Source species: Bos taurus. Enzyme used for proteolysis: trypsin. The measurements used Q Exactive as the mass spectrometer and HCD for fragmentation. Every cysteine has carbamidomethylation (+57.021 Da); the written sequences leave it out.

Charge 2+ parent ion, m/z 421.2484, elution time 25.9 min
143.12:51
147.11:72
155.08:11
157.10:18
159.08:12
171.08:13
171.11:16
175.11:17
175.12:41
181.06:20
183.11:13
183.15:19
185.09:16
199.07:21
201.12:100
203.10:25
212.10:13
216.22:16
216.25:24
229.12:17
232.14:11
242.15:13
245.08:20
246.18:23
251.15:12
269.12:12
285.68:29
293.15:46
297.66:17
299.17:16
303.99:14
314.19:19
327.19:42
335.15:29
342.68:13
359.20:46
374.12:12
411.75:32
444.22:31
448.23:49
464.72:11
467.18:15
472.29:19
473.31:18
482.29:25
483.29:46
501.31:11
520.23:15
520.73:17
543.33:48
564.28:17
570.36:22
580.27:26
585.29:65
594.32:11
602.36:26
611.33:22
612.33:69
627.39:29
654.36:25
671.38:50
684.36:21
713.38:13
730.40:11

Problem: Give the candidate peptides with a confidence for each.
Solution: AVQALPSR
Chance of being right: 0.99

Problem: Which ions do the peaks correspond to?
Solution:
175.12: y1
359.20: y3
472.29: y4
543.33: y5
671.38: y6
171.11: b2
299.17: b3
483.29: b5
654.36: y6-17
327.19: y6-18^2
143.12: a2

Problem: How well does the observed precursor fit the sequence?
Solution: Theoretical m/z = 421.2482, thus error = +0.6 ppm.

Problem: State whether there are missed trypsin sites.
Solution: None.